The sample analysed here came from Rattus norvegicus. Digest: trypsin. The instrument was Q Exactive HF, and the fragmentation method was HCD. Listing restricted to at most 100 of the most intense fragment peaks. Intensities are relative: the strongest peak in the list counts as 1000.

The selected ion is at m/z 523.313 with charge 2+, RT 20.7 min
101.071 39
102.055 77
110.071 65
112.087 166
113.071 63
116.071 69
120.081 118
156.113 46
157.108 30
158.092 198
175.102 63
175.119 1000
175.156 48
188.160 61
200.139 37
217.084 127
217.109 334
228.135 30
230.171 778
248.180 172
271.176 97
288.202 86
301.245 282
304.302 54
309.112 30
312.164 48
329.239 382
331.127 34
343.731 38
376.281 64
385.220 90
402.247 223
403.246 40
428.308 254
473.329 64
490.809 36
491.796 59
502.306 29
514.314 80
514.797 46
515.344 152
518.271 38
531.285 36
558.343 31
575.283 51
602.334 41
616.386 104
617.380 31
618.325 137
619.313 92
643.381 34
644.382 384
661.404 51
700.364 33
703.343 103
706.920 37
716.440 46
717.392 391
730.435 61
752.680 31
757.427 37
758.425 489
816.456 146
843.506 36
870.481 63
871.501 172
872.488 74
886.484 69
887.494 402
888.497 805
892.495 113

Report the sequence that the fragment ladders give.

Precursor m/z 523.313 at 2+ works out to 1044.611 Da neutral mass.

y-ion ladder, read starting at the C-terminus, from H2O plus a proton (19.018):
y1 175.119: +156.101 = R
y2 288.202: +113.083 = L/I
y3 402.247: +114.045 = N
y4 531.285: +129.038 = E
y5 618.325: +87.040 = S
y6 717.392: +99.067 = V
Taking the last y ion from MH+ leaves 328.23 = V with the terminal +229.16

b series, reading in from the N-terminus, initial value a proton (1.007):
b1 329.239: +328.232 = V with the terminal +229.16
b2 428.308: +99.069 = V
b3 515.344: +87.036 = S
b4 644.382: +129.038 = E
b5 758.425: +114.043 = N
b6 871.501: +113.076 = L/I
From the last b ion up to MH+ less water: 156.11 = R

Match = [TMT6plex]-VVSENLR, mass (calc.) = 1044.613 Da. These steps cannot tell L from I.

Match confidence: 0.99
Ion assignments: 102.055 = imm E | 112.087 = imm R-17 | 157.108 = y1-18 | 158.092 = y1-17 | 175.119 = y1 | 200.139 = internal NL-28 | 217.084 = internal SE | 228.135 = internal NL | 230.171 = cleaved tag | 271.176 = y2-17 | 288.202 = y2 | 301.245 = a1 | 329.239 = b1 | 331.127 = internal SEN | 385.220 = y3-17 | 402.247 = y3 | 428.308 = b2 | 514.314 = prec-18^2 | 514.797 = prec-17^2 | 515.344 = b3 | 531.285 = y4 | 616.386 = a4 | 618.325 = y5 | 644.382 = b4 | 700.364 = y6-17 | 717.392 = y6 | 730.435 = a5 | 758.425 = b5 | 871.501 = b6
Probable co-eluting peptide: [TMT6plex]-NC[Carbamidomethyl]AQFVTGSQAR/3 at m/z 523.27, with 518.271 = y5 | 575.283 = b3 | 619.313 = y6 | 703.343 = b4